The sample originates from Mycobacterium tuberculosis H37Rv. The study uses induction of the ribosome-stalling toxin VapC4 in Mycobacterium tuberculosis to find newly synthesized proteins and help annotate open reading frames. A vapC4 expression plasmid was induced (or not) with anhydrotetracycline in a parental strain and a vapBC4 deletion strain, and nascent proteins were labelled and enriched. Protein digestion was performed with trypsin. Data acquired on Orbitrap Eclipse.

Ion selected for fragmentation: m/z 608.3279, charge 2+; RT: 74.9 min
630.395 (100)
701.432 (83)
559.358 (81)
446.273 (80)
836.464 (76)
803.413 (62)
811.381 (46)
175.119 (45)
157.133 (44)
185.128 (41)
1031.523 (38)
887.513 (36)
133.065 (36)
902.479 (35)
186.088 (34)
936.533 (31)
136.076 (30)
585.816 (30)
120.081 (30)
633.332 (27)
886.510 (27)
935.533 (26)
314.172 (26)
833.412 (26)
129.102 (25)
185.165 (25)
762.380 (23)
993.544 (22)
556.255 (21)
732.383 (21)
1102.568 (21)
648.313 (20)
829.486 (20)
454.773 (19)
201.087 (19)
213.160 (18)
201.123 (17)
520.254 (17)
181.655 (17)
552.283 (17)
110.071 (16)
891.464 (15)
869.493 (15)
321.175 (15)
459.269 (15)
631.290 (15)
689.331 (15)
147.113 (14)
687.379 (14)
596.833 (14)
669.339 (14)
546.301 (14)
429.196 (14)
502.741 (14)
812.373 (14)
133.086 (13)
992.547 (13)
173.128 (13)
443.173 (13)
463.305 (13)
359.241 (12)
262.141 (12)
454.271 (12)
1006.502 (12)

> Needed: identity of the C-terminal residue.
Lysine, symbol K.

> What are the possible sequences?
LAEVADELIDK
Probability correct: 0.99
Lower-ranked matches: none in contention

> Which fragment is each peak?
129.102 [y1-H2O], 147.113 [y1], 157.133 [a2], 185.128 [b2], 262.141 [y2], 314.172 [b3], 732.383 [y6], 803.413 [y7], 902.479 [y8], 1031.523 [y9], 1102.568 [y10]
Likely co-fragmented peptide: VLIHSATGGVGQAAISIAR, 3+, precursor 607.68. Ions: 175.119 [y1], 213.160 [b2], 359.241 [y3], 446.273 [y4], 463.305 [b4], 559.358 [y5], 630.395 [y6], 701.432 [y7], 829.486 [y8], 836.464 [b9], 886.510 [y9], 935.533 [b10]